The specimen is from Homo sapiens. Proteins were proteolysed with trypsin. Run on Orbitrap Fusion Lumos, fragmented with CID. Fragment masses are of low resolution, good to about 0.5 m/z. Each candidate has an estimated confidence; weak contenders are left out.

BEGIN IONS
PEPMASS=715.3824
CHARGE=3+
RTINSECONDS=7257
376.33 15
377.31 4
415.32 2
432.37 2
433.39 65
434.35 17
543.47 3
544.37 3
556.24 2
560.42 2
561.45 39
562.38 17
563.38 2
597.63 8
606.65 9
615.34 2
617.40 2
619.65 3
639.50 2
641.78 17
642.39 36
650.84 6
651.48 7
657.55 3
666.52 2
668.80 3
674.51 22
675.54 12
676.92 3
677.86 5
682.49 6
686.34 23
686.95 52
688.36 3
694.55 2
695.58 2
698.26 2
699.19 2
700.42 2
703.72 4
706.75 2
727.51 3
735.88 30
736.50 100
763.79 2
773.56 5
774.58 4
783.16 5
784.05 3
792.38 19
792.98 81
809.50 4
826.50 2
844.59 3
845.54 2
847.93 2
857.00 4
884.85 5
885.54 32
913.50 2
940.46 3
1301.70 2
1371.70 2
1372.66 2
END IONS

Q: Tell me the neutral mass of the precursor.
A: Mass (neutral) 2143.125 Da, computed as (m/z − 1.00728) × 3.

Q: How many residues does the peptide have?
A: It has 16 residues.

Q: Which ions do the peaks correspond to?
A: 376.33 y1; 433.39 y2; 561.45 y3; 674.51 y4; 773.56 y5; 844.59 y6; 377.31 b1; 940.46 b6; 650.84 b10++; 1371.70 b11; 686.34 b11++; 735.88 b12++; 792.38 b13++; 543.47 y3-H2O; 544.37 y3-NH3; 657.55 y4-NH3; 606.65 b9-H2O++; 641.78 b10-H2O++; 434.35 y2 13C; 562.38 y3 13C; 675.54 y4 13C; 845.54 y6 13C

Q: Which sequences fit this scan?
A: [TMT6plex]-FM[Oxidation]ETADSTTAAVLQGK[TMT6plex], probability 99%